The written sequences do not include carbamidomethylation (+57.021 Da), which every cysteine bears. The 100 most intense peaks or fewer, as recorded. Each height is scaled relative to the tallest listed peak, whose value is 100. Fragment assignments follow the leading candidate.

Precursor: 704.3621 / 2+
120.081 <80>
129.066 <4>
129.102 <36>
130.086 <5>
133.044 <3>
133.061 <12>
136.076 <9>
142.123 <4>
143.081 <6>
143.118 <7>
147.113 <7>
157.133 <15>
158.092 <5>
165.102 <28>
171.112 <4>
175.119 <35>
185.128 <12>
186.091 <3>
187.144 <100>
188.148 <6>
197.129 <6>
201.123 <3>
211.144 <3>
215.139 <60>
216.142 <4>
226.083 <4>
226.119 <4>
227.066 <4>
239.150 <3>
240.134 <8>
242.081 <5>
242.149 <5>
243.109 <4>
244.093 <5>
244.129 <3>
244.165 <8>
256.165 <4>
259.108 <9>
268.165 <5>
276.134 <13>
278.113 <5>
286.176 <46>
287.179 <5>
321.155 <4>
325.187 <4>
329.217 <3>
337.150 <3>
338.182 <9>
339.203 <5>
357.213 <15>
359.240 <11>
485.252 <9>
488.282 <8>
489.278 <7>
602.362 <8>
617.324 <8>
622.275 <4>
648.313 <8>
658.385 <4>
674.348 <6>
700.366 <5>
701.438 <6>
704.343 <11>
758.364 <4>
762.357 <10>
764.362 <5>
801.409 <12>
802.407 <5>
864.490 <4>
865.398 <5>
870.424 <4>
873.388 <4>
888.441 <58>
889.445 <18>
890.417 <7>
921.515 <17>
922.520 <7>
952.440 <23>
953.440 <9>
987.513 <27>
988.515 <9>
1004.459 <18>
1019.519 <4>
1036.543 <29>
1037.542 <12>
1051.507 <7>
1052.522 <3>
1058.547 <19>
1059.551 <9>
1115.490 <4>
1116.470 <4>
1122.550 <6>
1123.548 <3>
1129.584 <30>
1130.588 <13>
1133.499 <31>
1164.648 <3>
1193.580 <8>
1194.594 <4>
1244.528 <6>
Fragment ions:
175.119  y1 +R
359.240  y3 +AL
488.282  y4 +E
617.324  y5 +E
764.362  y6 +M(ox)
952.440  y8 +ST
1051.507  y9 +V
1122.550  y10 +A
1193.580  y11 +A
215.139  b2 +TL
286.176  b3 +A
357.213  b4 +A
158.092  y1-NH3
700.366  y6-CH4SO
801.409  y7-CH4SO
888.441  y8-CH4SO
987.513  y9-CH4SO
1058.547  y10-CH4SO
1129.584  y11-CH4SO
197.129  b2-H2O
268.165  b3-H2O
339.203  b4-H2O
187.144  a2
329.217  a4
242.149  internal AAV
256.165  internal LAA
188.148  a2 M+1
216.142  b2 M+1
287.179  b3 M+1
802.407  y7-CH4SO M+1
889.445  y8-CH4SO M+1
953.440  y8 M+1
988.515  y9-CH4SO M+1
1059.551  y10-CH4SO M+1
1123.548  y10 M+1
1130.588  y11-CH4SO M+1
1194.594  y11 M+1
Matches: {"TLAAVSTM(ox)EEALR": "99%"}
Modifications: oxidation on M8 | Formula: C58H102N16O22S | Theoretical neutral mass: 1406.7075 Da | Explained intensity: 51% | Bond coverage: 9 of 12 | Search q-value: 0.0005 | Protein: Large ribosomal subunit protein uL18 (rplR, Q73PL6)
Likely also present: FQENQNYFYR, charge 2, m/z 704.82; its peaks: b2 276.134, y2 338.182, y3 485.252, y4 648.313, y5 762.357, y6 890.417, y7 1004.459, y8 1133.499

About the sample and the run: Sampled organism(s): Treponema denticola ATCC 35405. The sample: strain: ATCC 35405. Digest: trypsin. Acquired on Q Exactive.